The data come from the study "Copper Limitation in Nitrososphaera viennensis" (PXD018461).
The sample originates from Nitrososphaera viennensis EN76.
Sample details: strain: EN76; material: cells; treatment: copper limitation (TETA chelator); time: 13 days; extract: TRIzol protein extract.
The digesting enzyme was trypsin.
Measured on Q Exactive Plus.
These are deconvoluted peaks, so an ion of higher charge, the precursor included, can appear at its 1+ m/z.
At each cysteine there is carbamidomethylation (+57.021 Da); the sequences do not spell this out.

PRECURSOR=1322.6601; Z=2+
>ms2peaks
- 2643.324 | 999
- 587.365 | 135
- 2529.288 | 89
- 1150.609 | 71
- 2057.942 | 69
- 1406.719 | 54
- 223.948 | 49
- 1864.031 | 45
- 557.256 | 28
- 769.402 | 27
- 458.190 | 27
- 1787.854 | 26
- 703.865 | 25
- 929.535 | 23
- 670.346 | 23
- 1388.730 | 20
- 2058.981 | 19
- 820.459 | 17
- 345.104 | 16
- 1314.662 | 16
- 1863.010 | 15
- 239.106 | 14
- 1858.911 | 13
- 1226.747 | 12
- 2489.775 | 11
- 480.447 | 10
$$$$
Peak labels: y(4) = 587.365, y(21) = 2529.288, y(19) 2+ = 1150.609, b(18) = 2057.942, y(11) = 1406.719, b(5) = 557.256, b(7) = 769.402, b(4) = 458.190, y(14)-NH3 = 1787.854, y(11) 2+ = 703.865, y(7) = 929.535, b(6) = 670.346, y(11)-H2O = 1388.730, b(3) = 345.104, y(15)-NH3 = 1858.911
Assignment: DNDLVLVAPWDFQSDRADIIWR 0.90
Modifications: none
Chemical formula: C120H178N32O36
Monoisotopic mass: 2643.3082 Da
Precursor mass error: -0.9 ppm
Explained intensity: 35%
Order taken from the database: N2-D3, A8-D11, F12-D15, R16-D18, I19-R22